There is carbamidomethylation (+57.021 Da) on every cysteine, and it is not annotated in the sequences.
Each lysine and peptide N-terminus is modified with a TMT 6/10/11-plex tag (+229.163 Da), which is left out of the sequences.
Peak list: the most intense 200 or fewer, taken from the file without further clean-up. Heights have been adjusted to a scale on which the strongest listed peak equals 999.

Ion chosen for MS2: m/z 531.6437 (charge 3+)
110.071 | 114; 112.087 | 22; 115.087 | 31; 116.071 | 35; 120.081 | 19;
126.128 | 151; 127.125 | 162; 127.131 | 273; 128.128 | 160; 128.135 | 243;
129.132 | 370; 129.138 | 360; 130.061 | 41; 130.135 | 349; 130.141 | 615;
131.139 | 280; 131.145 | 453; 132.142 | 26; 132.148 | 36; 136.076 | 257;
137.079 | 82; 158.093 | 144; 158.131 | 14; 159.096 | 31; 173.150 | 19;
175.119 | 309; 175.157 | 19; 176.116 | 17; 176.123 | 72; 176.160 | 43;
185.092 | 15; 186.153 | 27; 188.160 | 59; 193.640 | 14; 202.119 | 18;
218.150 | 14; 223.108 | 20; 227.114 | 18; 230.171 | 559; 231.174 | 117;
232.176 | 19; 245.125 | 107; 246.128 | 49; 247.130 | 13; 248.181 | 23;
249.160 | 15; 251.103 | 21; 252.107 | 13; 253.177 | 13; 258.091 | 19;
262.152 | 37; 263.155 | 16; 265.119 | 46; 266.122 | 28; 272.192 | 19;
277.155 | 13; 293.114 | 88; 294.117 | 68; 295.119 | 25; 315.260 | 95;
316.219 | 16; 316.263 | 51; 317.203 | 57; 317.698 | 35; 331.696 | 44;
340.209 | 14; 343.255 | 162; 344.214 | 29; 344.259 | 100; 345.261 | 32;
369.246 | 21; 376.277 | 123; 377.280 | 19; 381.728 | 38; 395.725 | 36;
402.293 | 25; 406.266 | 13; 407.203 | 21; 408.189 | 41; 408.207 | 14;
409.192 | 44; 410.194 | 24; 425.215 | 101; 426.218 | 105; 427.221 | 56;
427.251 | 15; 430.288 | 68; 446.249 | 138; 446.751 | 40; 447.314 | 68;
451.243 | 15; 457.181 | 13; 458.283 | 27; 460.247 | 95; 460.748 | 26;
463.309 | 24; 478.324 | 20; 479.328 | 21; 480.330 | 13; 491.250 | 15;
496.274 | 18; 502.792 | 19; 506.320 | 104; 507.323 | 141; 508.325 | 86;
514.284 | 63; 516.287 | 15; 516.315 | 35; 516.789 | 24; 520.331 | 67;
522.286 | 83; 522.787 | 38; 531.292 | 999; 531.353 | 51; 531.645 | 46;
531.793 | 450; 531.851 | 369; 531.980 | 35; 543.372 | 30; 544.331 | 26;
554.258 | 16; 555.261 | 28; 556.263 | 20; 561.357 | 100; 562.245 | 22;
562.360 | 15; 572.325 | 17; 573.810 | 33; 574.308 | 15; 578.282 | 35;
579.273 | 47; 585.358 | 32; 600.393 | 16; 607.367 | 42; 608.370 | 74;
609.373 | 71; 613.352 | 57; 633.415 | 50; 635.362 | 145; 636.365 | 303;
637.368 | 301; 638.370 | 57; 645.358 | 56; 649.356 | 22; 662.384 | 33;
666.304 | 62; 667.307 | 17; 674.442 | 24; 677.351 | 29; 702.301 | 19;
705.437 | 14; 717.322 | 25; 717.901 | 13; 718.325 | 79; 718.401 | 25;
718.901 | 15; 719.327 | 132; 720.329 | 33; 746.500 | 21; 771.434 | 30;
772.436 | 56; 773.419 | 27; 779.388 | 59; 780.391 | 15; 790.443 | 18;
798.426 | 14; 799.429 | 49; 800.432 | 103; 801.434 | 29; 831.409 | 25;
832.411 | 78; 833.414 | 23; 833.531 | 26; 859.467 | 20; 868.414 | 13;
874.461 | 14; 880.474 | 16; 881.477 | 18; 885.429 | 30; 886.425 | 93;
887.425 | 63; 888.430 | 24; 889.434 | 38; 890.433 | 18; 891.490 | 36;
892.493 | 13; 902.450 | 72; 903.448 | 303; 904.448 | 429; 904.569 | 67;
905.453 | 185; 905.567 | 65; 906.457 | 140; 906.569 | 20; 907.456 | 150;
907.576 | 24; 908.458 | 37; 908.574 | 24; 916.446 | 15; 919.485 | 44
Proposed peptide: RFEQEINAK
Certainty: 0.90
Elemental formula: C65[13C]8H119N17[15N]2O20 | Theoretical neutral mass: 1591.9088 Da | Mass error: +0.3 ppm | Explained intensity: 35% | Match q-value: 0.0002 | Protein match: non-specific serine/threonine protein kinase (STK10, A0A0B8RVG3) | Order not shown by the fragments: F2-E3
Matched peaks:
  130.141 reporter ion
  230.171 tag ion
  131.145 reporter ion
  129.132 reporter ion
  129.138 reporter ion
  130.135 reporter ion
  131.139 reporter ion
  127.131 reporter ion
  128.135 reporter ion
  127.125 reporter ion
  128.128 reporter ion
  126.128 reporter ion
  376.277 y_1
  231.174 tag ion M+1
  561.357 y_3
  460.247 b_5++
  522.286 y_7-NH3++
  430.288 y_2-NH3
  447.314 y_2
  772.436 b_4-H2O
  645.358 b_3-NH3
  531.645 parent+++
  331.696 b_3++
  919.485 b_5
  522.787 y_7-NH3++ M+1
  132.148 reporter ion M+1
  395.725 b_4++
  891.490 a_5
  516.315 b_2-NH3
  531.980 parent+++ M+1
  662.384 b_3
  573.810 b_7++
  773.419 b_4-NH3
  460.748 b_5++ M+1
  544.331 y_3-NH3
  132.142 reporter ion M+1
  516.789 b_6++
  674.442 y_4
  112.087 imm R-NH3
  377.280 y_1 M+1
  232.176 tag ion M+2
  120.081 imm F
  790.443 b_4
  574.308 b_7++ M+1
  451.243 b_5-H2O++
  562.360 y_3 M+1
  193.640 b_1++
  892.493 a_5 M+1
Likely interfering peptide: NM(ox)SVHLSPCFR, charge 3, m/z 531.60; its peaks: y_1 175.119, b_2 491.250, b_3 578.282, y_4 579.273, y_5 666.304, b_4 677.351, y_6 779.388, y_7 916.446

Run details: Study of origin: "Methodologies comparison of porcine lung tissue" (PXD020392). The biological source of the sample is Sus scrofa domesticus. Recorded for this sample: material: lung tissue; tmt mix: control and hydrogen sulfide inhalation lung samples; fraction: fraction 4. Proteins were proteolysed with trypsin. Fragmentation: HCD; instrument: Orbitrap Fusion Lumos.